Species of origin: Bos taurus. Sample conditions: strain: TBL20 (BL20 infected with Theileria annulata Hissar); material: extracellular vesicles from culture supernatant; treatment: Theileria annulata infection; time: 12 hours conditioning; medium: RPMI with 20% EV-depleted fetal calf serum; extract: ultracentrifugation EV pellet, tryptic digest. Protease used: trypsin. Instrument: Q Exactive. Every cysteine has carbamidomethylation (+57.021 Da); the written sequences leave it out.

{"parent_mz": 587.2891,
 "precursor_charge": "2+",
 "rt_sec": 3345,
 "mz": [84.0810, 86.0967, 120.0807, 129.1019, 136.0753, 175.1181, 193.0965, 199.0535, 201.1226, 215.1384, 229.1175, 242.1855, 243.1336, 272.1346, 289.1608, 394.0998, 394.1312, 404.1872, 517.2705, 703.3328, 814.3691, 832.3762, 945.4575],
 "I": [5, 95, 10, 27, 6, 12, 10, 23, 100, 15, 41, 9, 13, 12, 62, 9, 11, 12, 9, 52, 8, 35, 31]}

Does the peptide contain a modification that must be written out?
Negative.

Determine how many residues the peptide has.
A total of 10 residues.

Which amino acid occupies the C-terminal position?
Arginine (R).

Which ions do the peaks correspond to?
- 86.0967: L/I immonium
- 175.1181: y1
- 201.1226: a2
- 215.1384: internal LE-CO
- 229.1175: b2
- 243.1336: internal LE
- 272.1346: y2-NH3
- 289.1608: y2
- 404.1872: y3
- 517.2705: y4
- 703.3328: y6
- 814.3691: y7-H2O
- 832.3762: y7
- 945.4575: y8

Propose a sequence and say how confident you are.
DILEDAIDNR
Conf.: near certain, 99%

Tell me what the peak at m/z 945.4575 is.
m/z: 945.4575 | Ion: y8 | Description: the last 8 residues (LEDAIDNR), charge 1+

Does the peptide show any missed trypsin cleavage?
Zero missed sites.

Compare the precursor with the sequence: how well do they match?
The calculated m/z equals 587.2909; accordingly, the error equals -3.1 ppm.